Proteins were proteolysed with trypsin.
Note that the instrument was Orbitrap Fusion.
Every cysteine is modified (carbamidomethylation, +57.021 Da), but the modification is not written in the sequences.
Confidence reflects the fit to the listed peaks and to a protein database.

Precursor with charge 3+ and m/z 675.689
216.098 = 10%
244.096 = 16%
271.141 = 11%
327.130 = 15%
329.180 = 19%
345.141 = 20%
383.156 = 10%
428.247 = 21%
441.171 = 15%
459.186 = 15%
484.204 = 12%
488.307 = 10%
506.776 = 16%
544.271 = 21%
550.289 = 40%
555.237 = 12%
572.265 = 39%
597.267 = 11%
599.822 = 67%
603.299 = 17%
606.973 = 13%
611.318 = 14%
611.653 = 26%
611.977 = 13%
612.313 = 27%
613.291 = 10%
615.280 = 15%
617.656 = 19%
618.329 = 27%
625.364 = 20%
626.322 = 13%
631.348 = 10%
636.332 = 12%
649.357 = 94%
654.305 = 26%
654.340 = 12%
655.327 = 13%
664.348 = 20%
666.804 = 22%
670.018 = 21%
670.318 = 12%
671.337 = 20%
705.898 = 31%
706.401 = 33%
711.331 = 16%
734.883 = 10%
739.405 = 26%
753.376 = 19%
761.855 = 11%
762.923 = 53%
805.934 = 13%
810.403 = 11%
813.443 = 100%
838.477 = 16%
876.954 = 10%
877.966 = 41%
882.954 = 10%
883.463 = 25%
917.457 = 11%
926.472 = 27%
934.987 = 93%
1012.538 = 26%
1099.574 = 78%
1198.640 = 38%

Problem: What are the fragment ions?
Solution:
488.307,y4
625.364,y5
739.405,y6
838.477,y7
1012.538,y9
506.776,y9++
1099.574,y10
550.289,y10++
1198.640,y11
599.822,y11++
649.357,y12++
705.898,y13++
762.923,y14++
813.443,y15++
877.966,y16++
934.987,y17++
271.141,b3
926.472,y17-NH3++
383.156,b4-NH3
484.204,b5-NH3
597.267,b6-H2O
711.331,b7-NH3
810.403,b8-NH3
670.018,parent-NH3+++
216.098,int TN
327.130,int NET-H2O
329.180,int TNI
345.141,int NET
428.247,int TNIV
459.186,int NETN
706.401,y13++ iso1

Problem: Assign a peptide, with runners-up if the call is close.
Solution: GVNETNIVVSSSVNHLVEK - 0.99

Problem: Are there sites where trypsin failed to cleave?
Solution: Missed sites: 0.